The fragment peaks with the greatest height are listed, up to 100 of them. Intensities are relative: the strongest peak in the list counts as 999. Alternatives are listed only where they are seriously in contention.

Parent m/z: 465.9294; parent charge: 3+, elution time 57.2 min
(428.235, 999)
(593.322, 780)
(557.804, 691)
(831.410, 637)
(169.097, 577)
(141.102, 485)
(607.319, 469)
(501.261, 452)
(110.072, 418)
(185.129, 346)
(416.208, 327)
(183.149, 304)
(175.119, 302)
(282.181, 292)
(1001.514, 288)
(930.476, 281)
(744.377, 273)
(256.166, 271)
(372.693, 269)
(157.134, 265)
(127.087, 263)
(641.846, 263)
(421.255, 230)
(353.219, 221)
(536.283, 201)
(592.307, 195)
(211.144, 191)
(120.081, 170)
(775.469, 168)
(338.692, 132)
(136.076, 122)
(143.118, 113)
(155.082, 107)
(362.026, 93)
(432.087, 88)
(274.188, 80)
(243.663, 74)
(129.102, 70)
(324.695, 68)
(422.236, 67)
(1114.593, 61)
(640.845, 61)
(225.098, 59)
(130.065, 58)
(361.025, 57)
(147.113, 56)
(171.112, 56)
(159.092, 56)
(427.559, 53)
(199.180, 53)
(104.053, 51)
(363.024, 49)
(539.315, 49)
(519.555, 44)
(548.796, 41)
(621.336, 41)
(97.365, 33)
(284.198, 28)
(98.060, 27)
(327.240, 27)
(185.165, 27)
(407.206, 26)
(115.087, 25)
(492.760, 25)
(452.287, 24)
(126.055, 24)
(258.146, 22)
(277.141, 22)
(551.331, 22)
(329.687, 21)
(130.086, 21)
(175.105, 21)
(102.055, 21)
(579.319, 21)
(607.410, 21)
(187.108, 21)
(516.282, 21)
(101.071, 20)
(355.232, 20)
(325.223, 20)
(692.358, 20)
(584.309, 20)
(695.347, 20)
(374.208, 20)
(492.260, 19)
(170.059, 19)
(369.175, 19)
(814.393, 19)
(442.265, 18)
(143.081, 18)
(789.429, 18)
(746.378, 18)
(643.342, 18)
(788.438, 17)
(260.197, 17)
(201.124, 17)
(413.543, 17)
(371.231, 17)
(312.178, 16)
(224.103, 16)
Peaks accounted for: 175.12 (y1 +R), 274.19 (y2 +V), 421.26 (y3 +F), 536.28 (y4 +D), 607.32 (y5 +A), 744.38 (y6 +H), 372.69 (y6^2+), 831.41 (y7 +S), 416.21 (y7^2+), 930.48 (y8 +V), 1001.51 (y9 +A), 501.26 (y9^2+), 1114.59 (y10 +L), 557.80 (y10^2+), 593.32 (y11^2+ +A), 641.85 (y12^2+ +P), 428.24 (y12^3+), 211.14 (b2 +LP), 282.18 (b3 +A), 407.21 (y7-H2O^2+), 492.26 (y9-H2O^2+), 548.80 (y10-H2O^2+), 183.15 (a2), 141.10 (int. PA-CO), 143.12 (int. AV-CO), 157.13 (int. AL-CO), 169.10 (int. PA), 171.11 (int. AV), 185.13 (int. AL), 187.11 (int. VS), 225.10 (int. SH), 256.17 (int. ALA), 258.15 (int. AVS), 284.20 (int. LAV), 353.22 (int. PALA), 355.23 (int. ALAV), 371.23 (int. LAVS), 452.29 (int. PALAV), 539.32 (int. PALAVS), 110.07 (immonium H), 120.08 (immonium F)
Candidate: LPALAVSHADFVR (near certain)
PTMs: none; Formula: C64H102N18O17; Monoisotopic mass: 1394.7670 Da; Mass error: -0.5 ppm; Intensity explained: 79%; Bond coverage: 12 of 12; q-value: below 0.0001; Observed mass: 1394.766 Da; Residues whose order the peaks leave open: none

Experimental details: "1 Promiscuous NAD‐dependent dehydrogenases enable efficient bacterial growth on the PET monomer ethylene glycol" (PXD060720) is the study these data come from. organism=Paracoccus denitrificans SD1. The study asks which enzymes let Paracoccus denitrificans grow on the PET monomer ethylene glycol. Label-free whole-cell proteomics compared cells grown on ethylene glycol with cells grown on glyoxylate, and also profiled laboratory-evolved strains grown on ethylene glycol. Cell pellets lysed in detergent with heat and sonication, reduced (TCEP), alkylated (iodoacetamide), SP3 cleanup and tryptic digest, C18 desalting; nanoLC C18 reversed-phase, Orbitrap, data-independent acquisition. Conditions of this sample: material: cells. The peptides result from digestion with trypsin. The mass spectrometer used was Orbitrap Exploris 480, with HCD as the fragmentation method.